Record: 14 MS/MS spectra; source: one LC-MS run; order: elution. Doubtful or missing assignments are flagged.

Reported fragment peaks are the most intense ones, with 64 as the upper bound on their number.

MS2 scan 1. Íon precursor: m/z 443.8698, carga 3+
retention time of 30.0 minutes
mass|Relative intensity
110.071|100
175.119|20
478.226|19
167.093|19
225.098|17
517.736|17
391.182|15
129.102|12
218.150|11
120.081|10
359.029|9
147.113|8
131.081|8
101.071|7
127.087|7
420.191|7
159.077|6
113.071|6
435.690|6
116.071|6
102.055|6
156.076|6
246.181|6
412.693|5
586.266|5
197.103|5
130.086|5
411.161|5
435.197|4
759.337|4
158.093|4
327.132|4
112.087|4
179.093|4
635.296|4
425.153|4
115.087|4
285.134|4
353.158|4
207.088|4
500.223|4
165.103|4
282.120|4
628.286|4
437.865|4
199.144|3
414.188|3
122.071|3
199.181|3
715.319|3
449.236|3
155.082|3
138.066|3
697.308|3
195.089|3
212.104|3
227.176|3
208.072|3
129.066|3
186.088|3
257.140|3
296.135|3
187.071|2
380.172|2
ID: ASHFQSH[+57.0215]SSER [about even, 40%]; else ASH[+57.0215]FQSHSSER [less likely, 10%]
These differ only in where the modification sits.
Fragment matches (top candidate): 101.071 is Q immonium; 102.055 is E immonium; 110.071 is H immonium; 112.087 is R-17 immonium; 120.081 is F immonium; 131.081 is a2; 158.093 is y1-17; 159.077 is b2; 175.119 is y1; 197.103 is int(SH-28); 207.088 is int(SH-18); 225.098 is int(SH); 257.140 is int(HF-28); 282.120 is int(SH[+57.0215]); 285.134 is int(HF); 296.135 is b3; 380.172 is y6^2; 391.182 is y9^3; 420.191 is y10^3; 435.197 is y7-18^2; 435.690 is y7-17^2; 437.865 is parent-18^3; 478.226 is y4; 500.223 is int(SHFQ); 517.736 is y8^2; 586.266 is y9^2; 759.337 is y6

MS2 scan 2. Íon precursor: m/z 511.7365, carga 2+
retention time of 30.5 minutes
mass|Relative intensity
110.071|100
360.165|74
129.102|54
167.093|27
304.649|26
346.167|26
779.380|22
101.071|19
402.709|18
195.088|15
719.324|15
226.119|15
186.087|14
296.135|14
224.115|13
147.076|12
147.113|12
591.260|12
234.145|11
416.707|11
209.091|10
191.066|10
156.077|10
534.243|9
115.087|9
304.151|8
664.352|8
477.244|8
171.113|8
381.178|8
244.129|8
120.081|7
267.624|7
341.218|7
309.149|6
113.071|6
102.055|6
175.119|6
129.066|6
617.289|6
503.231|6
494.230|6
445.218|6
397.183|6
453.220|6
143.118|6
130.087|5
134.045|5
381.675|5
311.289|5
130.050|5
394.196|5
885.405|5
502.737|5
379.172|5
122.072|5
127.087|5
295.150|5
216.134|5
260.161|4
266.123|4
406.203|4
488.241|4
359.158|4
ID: HGTTHGQIGD [almost certain, 99%]
Protein match: Filaggrin-2 (FLG2, Q5D862)
Species: Homo sapiens
Order not shown by the fragments: none
Fragment matches: 101.071 is Q immonium; 110.071 is H immonium; 134.045 is y1; 143.118 is int(IG-28); 167.093 is a2; 171.113 is int(IG); 186.087 is int(GQ); 191.066 is y2; 195.088 is b2; 267.624 is b5^2; 296.135 is b3; 304.151 is y3; 360.165 is b7^2; 379.172 is b4-18; 397.183 is b4; 416.707 is b8^2; 445.218 is b9^2; 534.243 is b5; 591.260 is b6; 719.324 is b7; 885.405 is y9

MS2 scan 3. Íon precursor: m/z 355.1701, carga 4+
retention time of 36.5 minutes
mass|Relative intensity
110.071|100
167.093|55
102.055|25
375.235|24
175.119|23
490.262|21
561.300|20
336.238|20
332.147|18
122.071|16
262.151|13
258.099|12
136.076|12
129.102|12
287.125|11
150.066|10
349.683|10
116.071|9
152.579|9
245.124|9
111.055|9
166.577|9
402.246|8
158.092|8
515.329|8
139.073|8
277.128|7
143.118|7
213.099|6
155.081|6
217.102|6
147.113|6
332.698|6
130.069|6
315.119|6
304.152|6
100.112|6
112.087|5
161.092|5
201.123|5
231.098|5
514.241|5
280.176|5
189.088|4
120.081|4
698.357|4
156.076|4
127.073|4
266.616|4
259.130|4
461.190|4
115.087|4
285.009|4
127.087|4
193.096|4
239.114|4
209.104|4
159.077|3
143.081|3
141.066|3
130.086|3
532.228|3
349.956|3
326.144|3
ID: [+57.0215]-HHEASTHADISR [less likely, 35%]; else HH[+57.0215]EASTHADISR [less likely, 20%]; else H[+57.0215]HEASTHADISR [less likely, 20%]
These differ only in where the modification sits.
Fragment matches (top candidate): 102.055 is E immonium; 110.071 is H immonium; 112.087 is R-17 immonium; 141.066 is int(AS-18); 158.092 is y1-17; 159.077 is int(AS); 161.092 is int(ST-28); 166.577 is b2^2; 167.093 is a1; 175.119 is y1; 189.088 is int(ST); 201.123 is int(IS); 209.104 is int(HA); 231.098 is b3^2; 239.114 is int(TH); 245.124 is y2-17; 262.151 is y2; 266.616 is b4^2; 304.152 is a2; 326.144 is int(STH); 332.147 is b2; 349.683 is y6^2; 375.235 is y3; 461.190 is b3; 490.262 is y4; 532.228 is b4; 561.300 is y5; 698.357 is y6

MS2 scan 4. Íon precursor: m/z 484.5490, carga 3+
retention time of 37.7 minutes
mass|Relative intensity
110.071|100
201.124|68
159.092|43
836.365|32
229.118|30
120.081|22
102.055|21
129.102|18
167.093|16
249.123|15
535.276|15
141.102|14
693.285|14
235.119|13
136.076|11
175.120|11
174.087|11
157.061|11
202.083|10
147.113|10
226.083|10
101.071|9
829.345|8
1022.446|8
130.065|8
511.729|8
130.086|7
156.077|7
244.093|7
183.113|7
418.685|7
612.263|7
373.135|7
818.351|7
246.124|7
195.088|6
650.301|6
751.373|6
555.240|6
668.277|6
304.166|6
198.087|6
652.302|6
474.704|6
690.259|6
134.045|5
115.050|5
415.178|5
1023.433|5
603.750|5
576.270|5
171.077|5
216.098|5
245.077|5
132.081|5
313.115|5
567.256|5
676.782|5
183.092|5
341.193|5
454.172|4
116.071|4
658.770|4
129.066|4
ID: VENSWGEDH[+57.0215]GHK [about even, 45%]; else VENSWGEDHGH[+57.0215]K [less likely, 30%]
These differ only in where the modification sits.
Fragment matches (top candidate): 102.055 is E immonium; 110.071 is H immonium; 129.102 is y1-18; 130.086 is y1-17; 147.113 is y1; 159.092 is W immonium; 167.093 is int(GH-28); 174.087 is int(NS-28); 195.088 is int(GH); 201.124 is a2; 202.083 is int(NS); 216.098 is int(EN-28); 226.083 is int(EN-18); 229.118 is b2; 244.093 is int(EN); 245.077 is int(ED); 341.193 is y3; 418.685 is y7^2; 511.729 is y8^2; 535.276 is y4; 555.240 is y9^2; 603.750 is y10-17^2; 612.263 is y10^2; 650.301 is y5; 668.277 is y11-17^2; 676.782 is y11^2; 818.351 is y7-18; 836.365 is y7; 1022.446 is y8

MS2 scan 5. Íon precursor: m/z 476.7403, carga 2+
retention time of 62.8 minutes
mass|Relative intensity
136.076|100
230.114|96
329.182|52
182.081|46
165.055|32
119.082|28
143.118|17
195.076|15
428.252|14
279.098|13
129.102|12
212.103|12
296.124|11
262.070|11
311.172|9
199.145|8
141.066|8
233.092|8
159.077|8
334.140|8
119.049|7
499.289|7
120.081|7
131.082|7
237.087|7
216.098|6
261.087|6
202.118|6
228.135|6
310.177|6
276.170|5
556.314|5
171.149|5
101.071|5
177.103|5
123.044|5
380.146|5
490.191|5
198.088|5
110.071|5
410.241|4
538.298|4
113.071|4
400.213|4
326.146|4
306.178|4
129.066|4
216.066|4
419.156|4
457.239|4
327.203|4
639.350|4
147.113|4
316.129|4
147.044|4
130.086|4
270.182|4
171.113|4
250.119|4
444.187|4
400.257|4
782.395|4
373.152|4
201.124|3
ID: TQVVAGTNY [almost certain, 99%]
Protein match: Cystatin-A (CSTA, P01040)
Species: Homo sapiens
Order not shown by the fragments: T1-Q2
Fragment matches: 101.071 is Q immonium; 129.066 is int(AG); 131.082 is int(GT-28); 136.076 is Y immonium; 141.066 is int(GT-18); 143.118 is int(VA-28); 159.077 is int(GT); 171.113 is int(VA); 171.149 is int(VV-28); 182.081 is y1; 198.088 is int(TN-18); 199.145 is int(VV); 202.118 is a2; 212.103 is b2-18; 216.098 is int(TN); 228.135 is int(QV); 230.114 is b2; 270.182 is int(VVA); 279.098 is y2-17; 296.124 is y2; 311.172 is b3-18; 327.203 is int(QVV); 329.182 is b3; 380.146 is y3-17; 400.257 is a4; 410.241 is b4-18; 428.252 is b4; 499.289 is b5; 538.298 is b6-18; 556.314 is b6; 639.350 is b7-18

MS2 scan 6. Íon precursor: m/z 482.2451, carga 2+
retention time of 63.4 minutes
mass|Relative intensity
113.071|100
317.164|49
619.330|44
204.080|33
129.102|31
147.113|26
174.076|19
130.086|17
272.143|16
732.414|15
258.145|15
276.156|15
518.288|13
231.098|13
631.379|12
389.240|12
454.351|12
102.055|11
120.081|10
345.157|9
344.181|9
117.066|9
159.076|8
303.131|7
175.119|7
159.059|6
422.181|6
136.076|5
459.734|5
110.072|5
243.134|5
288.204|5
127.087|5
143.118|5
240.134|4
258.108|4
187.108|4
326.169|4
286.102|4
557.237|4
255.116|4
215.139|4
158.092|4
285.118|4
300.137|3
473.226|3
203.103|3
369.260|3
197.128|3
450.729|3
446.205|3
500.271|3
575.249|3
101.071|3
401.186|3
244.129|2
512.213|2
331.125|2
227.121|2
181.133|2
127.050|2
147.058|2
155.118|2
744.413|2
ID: [+57.0215]-KMEELEK [about even, 55%]; else KM[+57.0215]EELEK [less likely, 10%]
These differ only in where the modification sits.
Fragment matches (top candidate): 102.055 is E immonium; 129.102 is y1-18; 130.086 is y1-17; 147.113 is y1; 258.145 is y2-18; 276.156 is y2; 300.137 is b2-17; 317.164 is b2; 389.240 is y3; 446.205 is b3; 500.271 is y4-18; 518.288 is y4; 557.237 is b4-18; 575.249 is b4

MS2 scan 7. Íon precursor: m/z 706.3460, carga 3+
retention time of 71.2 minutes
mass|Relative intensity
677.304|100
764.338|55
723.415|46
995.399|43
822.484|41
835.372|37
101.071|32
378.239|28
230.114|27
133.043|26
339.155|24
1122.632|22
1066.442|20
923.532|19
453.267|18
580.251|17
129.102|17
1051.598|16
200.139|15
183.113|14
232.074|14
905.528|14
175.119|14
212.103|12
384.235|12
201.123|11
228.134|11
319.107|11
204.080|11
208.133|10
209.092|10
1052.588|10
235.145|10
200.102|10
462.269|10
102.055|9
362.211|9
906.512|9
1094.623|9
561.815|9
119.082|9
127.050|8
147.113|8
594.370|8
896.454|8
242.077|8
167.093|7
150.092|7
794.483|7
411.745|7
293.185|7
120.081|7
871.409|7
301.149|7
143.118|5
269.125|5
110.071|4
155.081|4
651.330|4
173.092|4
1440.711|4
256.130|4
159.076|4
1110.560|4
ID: [+57.0215]-AVRPIEVTQAC[+57.0215]ASPGTSC[+57.0215]R [more likely than not, 70%]
Fragment matches: 101.071 is a1; 102.055 is E immonium; 133.043 is C(cam) immonium; 155.081 is int(PG); 159.076 is int(AS); 175.119 is y1; 183.113 is int(VT-18); 200.102 is int(QA); 200.139 is a2; 201.123 is int(VT); 204.080 is int(AC[+57.0215]-28); 212.103 is int(TQ-18); 228.134 is b2; 230.114 is int(TQ); 232.074 is int(AC[+57.0215]); 256.130 is int(ASP); 301.149 is int(TQA); 319.107 is int(C[+57.0215]AS); 339.155 is y6^2; 362.211 is b6^2; 384.235 is b3; 411.745 is b7^2; 453.267 is b8-18^2; 462.269 is b8^2; 561.815 is b10^2; 580.251 is y5; 594.370 is b5; 677.304 is y6; 723.415 is b6; 764.338 is y7; 794.483 is a7; 822.484 is b7; 835.372 is y8; 905.528 is b8-18; 906.512 is b8-17; 923.532 is b8; 995.399 is y9; 1051.598 is b9; 1066.442 is y10; 1122.632 is b10

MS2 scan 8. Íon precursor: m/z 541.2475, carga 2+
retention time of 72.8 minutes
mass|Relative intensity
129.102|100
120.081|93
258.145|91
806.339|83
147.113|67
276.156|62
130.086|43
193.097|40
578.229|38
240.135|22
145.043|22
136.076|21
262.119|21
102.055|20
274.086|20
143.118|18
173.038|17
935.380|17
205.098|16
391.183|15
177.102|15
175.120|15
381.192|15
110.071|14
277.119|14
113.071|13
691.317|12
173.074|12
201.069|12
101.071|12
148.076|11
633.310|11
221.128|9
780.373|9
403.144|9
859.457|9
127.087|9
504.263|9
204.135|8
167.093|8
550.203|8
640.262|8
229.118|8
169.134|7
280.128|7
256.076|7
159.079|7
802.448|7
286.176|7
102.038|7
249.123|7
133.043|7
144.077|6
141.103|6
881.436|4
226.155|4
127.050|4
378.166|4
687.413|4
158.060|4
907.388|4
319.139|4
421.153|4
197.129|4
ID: M[+15.9949]AT[-18.0106]FEIDEK [less likely, 30%]
Fragment matches: 102.055 is E immonium; 120.081 is F immonium; 129.102 is y1-18; 130.086 is y1-17; 147.113 is y1; 201.069 is b2-18; 229.118 is int(ID); 249.123 is int(FE-28); 258.145 is y2-18; 276.156 is y2; 277.119 is int(FE); 391.183 is y3; 504.263 is y4; 578.229 is b5; 633.310 is y5; 691.317 is b6; 780.373 is y6; 806.339 is b7; 907.388 is a8; 935.380 is b8

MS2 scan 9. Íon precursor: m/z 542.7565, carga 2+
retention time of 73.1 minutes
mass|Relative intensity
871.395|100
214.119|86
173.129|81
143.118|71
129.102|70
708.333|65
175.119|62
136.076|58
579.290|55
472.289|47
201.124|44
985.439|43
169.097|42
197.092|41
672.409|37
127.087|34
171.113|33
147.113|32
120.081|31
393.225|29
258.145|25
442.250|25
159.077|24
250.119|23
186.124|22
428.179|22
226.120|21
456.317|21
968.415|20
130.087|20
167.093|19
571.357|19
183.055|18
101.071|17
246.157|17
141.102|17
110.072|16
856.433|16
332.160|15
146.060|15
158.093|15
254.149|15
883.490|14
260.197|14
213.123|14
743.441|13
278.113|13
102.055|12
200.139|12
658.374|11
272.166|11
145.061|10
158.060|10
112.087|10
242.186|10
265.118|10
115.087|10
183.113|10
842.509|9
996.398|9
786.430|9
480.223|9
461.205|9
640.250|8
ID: VNYEE[+57.0215]FAR [more likely than not, 75%]
Fragment matches: 102.055 is E immonium; 112.087 is R-17 immonium; 120.081 is F immonium; 136.076 is Y immonium; 158.093 is y1-17; 175.119 is y1; 186.124 is a2; 197.092 is b2-17; 214.119 is b2; 246.157 is y2; 393.225 is y3; 579.290 is y4; 708.333 is y5; 871.395 is y6; 968.415 is y7-17; 985.439 is y7

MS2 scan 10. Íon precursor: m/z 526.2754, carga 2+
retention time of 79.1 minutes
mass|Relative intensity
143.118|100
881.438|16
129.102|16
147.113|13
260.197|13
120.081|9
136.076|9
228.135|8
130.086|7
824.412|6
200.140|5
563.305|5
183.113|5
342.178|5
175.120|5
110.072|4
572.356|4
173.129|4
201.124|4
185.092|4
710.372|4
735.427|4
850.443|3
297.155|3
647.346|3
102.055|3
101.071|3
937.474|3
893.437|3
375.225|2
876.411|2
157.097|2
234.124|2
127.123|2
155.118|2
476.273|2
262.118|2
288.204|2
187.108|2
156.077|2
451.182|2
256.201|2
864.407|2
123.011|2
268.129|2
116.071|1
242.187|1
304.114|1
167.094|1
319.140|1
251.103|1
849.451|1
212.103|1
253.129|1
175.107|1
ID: [+57.0215]-IGNFSTDIK [highly likely, 85%]
Protein match: Plastin-2 (LCP1, P13796)
Species: Homo sapiens
Order not shown by the fragments: none
Fragment matches: 120.081 is F immonium; 129.102 is y1-18; 130.086 is y1-17; 143.118 is a1; 147.113 is y1; 200.140 is a2; 228.135 is b2; 234.124 is int(NF-28); 242.187 is y2-18; 260.197 is y2; 262.118 is int(NF); 304.114 is int(STD); 319.140 is int(GNF); 342.178 is b3; 375.225 is y3; 451.182 is int(FSTD); 476.273 is y4; 563.305 is y5; 710.372 is y6; 824.412 is y7; 864.407 is y8-17; 881.438 is y8

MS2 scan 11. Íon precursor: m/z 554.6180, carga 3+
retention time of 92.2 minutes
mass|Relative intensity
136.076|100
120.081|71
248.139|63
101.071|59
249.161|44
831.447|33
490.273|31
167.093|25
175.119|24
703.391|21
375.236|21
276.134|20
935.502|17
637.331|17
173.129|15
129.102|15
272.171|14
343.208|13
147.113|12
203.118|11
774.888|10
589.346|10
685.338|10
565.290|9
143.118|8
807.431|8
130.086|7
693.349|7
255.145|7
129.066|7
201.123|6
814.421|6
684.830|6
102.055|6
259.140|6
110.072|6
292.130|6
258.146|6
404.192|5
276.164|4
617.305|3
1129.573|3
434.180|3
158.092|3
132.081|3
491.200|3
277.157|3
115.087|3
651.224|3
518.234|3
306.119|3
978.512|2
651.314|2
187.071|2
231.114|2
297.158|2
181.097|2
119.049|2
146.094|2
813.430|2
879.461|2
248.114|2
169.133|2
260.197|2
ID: LYQQH[+57.0215]GAGLFDVTR [more likely than not, 75%]
Fragment matches: 101.071 is Q immonium; 110.072 is H immonium; 120.081 is F immonium; 129.066 is int(GA); 136.076 is Y immonium; 158.092 is y1-17; 173.129 is int(VT-28); 175.119 is y1; 201.123 is int(VT); 249.161 is a2; 259.140 is b2-18; 276.164 is y2; 277.157 is b2; 292.130 is int(YQ); 375.236 is y3; 565.290 is y10^2; 637.331 is y5; 684.830 is b12-18^2; 685.338 is b12-17^2; 693.349 is y12^2; 774.888 is y13^2; 807.431 is y7; 935.502 is y9; 1129.573 is y10

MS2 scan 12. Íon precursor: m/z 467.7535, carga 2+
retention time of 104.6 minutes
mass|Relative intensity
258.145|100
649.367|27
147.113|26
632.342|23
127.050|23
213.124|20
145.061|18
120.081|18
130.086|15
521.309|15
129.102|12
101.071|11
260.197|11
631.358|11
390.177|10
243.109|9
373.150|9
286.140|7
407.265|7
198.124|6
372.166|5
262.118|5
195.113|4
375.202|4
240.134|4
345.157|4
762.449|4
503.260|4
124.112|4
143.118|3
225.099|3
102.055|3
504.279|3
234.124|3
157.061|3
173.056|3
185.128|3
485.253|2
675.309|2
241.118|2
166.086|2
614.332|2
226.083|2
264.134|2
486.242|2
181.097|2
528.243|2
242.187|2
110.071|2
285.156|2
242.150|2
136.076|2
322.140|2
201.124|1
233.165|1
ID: [+57.0215]-DLQNFLK [highly likely, 85%]
Protein match: Protein S100-A9 (S100A9, P06702)
Species: Homo sapiens
Order not shown by the fragments: none
Fragment matches: 101.071 is Q immonium; 120.081 is F immonium; 129.102 is y1-18; 130.086 is y1-17; 145.061 is a1; 147.113 is y1; 173.056 is b1; 234.124 is int(NF-28); 242.150 is int(LQ); 242.187 is y2-18; 243.109 is int(QN); 258.145 is a2; 260.197 is y2; 262.118 is int(NF); 286.140 is b2; 375.202 is int(NFL); 390.177 is int(QNF); 407.265 is y3; 503.260 is int(LQNF); 504.279 is y4-17; 521.309 is y4; 528.243 is b4; 632.342 is y5-17; 649.367 is y5; 675.309 is b5; 762.449 is y6

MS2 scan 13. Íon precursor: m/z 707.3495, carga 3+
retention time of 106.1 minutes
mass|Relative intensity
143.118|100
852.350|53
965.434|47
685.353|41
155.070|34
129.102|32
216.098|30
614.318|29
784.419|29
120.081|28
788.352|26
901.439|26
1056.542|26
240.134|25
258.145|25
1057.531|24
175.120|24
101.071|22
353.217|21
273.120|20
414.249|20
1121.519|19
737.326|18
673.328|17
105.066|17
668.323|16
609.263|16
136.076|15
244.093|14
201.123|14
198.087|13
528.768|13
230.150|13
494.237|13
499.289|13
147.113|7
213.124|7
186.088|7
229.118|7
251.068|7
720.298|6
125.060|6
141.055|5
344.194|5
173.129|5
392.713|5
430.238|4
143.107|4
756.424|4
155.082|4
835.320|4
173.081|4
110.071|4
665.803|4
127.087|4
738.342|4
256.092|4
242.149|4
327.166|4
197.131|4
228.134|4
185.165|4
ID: [+57.0215]-LSLQDAVSQGVIDQDM[+15.9949]ATR [more likely than not, 75%]
Fragment matches: 101.071 is Q immonium; 143.118 is a1; 173.129 is int(SL-28); 175.120 is y1; 186.088 is int(QG); 198.087 is int(SQ-18); 201.123 is int(SL); 216.098 is int(SQ); 229.118 is int(ID); 230.150 is a2; 240.134 is b2-18; 242.149 is int(LQ); 244.093 is int(QD); 258.145 is b2; 273.120 is int(SQG); 353.217 is b3-18; 494.237 is y4; 499.289 is b4; 609.263 is y5; 614.318 is b5; 668.323 is b6-17; 673.328 is y6-64; 685.353 is b6; 720.298 is y6-17; 737.326 is y6; 756.424 is a7; 784.419 is b7; 788.352 is y7-64; 835.320 is y7-17; 852.350 is y7; 901.439 is y8-64; 965.434 is y8; 1056.542 is b10; 1057.531 is y10-64; 1121.519 is y10

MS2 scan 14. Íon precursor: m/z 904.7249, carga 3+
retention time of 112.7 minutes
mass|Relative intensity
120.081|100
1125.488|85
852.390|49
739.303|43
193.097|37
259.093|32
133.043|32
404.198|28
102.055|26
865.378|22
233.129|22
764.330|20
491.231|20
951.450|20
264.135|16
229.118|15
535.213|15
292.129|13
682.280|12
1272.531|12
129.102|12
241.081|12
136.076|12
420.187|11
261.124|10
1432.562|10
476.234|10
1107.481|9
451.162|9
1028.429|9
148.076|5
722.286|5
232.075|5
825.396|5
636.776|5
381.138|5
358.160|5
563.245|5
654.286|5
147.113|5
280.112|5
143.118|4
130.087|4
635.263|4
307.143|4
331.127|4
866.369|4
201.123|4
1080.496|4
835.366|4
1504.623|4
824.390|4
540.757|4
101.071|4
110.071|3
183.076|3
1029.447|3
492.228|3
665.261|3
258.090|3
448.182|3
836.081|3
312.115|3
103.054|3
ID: [+57.0215]-YAQDFGLVEEAC[+57.0215]FPYTGTDSPC[+57.0215]K [more likely than not, 70%]
Fragment matches: 101.071 is Q immonium; 102.055 is E immonium; 120.081 is F immonium; 129.102 is y1-18; 130.087 is y1-17; 133.043 is C(cam) immonium; 136.076 is Y immonium; 147.113 is y1; 193.097 is a1; 201.123 is int(VE-28); 229.118 is int(VE); 232.075 is int(AC[+57.0215]); 233.129 is int(PY-28); 241.081 is int(EE-18); 258.090 is int(PC[+57.0215]); 259.093 is int(EE); 261.124 is int(PY); 264.135 is a2; 292.129 is b2; 307.143 is y2; 358.160 is int(VEE); 404.198 is y3; 420.187 is b3; 448.182 is int(QDFG); 491.231 is y4; 535.213 is b4; 563.245 is y10^2; 635.263 is int(PYTGTD); 636.776 is y11^2; 654.286 is a5; 665.261 is b5-17; 682.280 is b5; 722.286 is b6-17; 739.303 is b6; 764.330 is y7; 824.390 is a7; 835.366 is b7-17; 852.390 is b7; 865.378 is y8; 951.450 is b8; 1028.429 is y9; 1080.496 is b9; 1107.481 is y10-18; 1125.488 is y10; 1432.562 is y12

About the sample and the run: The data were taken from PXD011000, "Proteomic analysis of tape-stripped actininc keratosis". Sample source (organism): Homo sapiens. The sample: material: skin stratum corneum (tape strip); clinical group: normal skin. The proteins had been digested by trypsin. The instrument was Q Exactive, and the fragmentation method was HCD.